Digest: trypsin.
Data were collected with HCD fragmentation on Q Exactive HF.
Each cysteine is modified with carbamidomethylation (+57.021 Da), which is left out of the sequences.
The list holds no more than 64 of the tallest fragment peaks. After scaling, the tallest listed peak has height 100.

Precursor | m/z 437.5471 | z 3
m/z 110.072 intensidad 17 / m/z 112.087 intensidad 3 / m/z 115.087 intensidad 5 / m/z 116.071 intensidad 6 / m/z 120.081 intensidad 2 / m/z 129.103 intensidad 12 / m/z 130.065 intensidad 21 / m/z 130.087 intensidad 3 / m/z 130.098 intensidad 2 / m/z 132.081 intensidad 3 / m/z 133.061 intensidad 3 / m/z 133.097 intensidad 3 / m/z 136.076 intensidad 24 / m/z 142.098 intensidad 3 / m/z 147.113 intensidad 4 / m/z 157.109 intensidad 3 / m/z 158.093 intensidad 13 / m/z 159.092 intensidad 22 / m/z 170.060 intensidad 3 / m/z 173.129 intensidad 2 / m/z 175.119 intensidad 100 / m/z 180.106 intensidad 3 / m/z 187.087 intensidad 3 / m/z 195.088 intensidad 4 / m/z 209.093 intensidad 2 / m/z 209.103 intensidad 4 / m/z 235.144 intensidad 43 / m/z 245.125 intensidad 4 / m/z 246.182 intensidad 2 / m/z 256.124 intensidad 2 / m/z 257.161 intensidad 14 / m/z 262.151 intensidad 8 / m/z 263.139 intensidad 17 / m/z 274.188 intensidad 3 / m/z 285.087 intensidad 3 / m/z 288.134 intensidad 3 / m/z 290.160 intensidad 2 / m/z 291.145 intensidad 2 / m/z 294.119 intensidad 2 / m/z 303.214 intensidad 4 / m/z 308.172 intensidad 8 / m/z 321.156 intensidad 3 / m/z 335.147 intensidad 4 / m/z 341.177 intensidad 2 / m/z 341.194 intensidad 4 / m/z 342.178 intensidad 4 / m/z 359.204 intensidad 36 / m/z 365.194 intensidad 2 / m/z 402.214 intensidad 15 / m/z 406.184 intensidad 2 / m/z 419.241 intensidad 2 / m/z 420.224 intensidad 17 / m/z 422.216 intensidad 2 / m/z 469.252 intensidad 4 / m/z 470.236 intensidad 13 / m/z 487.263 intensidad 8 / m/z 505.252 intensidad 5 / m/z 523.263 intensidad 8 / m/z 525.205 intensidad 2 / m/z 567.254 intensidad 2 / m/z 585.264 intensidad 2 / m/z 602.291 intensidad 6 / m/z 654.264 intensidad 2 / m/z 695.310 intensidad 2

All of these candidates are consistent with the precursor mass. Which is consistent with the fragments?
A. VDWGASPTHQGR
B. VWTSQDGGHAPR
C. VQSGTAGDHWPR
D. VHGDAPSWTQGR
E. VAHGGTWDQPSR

Select E (VAHGGTWDQPSR). How many b and y ions does each candidate match? 1 for A, 2 for B, 1 for C, 1 for D and 10 for E.

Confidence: 99%
Peak annotations: 175.119: y1, 359.204: y3, 159.092: imm W, 110.072: imm H, 158.093: y1-NH3, 470.236: y4-NH3, 262.151: y2, 487.263: y4, 308.172: b3, 523.263: b6, 602.291: y5, 505.252: b6-H2O, 342.178: y3-NH3, 195.088: int(HG), 341.194: y3-H2O, 209.103: int(AH), 245.125: y2-NH3, 469.252: y4-H2O, 112.087: imm R-NH3, 180.106: y3++, 288.134: int(TW), 157.109: y1-H2O, 422.216: b5, 290.160: b3-H2O, 365.194: b4, 585.264: y5-NH3